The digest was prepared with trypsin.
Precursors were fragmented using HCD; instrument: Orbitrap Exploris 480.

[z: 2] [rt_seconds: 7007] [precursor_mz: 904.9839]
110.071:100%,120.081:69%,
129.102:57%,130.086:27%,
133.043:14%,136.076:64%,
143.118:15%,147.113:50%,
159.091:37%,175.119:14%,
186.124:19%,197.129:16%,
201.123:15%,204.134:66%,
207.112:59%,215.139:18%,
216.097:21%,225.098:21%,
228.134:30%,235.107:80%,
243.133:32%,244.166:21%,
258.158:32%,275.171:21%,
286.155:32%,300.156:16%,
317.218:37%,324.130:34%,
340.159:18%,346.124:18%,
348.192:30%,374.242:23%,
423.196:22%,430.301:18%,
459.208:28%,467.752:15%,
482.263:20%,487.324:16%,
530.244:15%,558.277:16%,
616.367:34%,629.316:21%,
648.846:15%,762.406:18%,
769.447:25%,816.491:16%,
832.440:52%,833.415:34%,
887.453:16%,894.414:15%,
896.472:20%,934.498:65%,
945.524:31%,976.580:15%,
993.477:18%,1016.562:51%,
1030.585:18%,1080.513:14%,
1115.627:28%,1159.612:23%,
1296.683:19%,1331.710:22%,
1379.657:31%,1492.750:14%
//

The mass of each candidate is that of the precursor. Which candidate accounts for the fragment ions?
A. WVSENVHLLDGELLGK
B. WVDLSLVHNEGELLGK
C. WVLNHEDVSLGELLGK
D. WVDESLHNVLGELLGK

The peptide is WVLNHEDVSLGELLGK (C).

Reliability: 0.99
What each peak is: {"147.113": "y1 +K", "204.134": "y2 +G", "317.218": "y3 +L", "430.301": "y4 +L", "616.367": "y6 +GE", "816.491": "y8 +SL", "1030.585": "y10 +DV", "1159.612": "y11 +E", "1296.683": "y12 +H", "648.846": "y12++", "762.406": "y14++ +LN", "286.155": "b2 +WV", "894.414": "b7", "993.477": "b8 +V", "1080.513": "b9 +S", "1379.657": "b12 +LGE", "1492.750": "b13 +L", "129.102": "y1-H2O", "130.086": "y1-NH3", "186.124": "y2-H2O", "258.158": "a2", "896.472": "parent-NH3++", "300.156": "internal LGE", "110.071": "immonium H", "159.091": "immonium W"}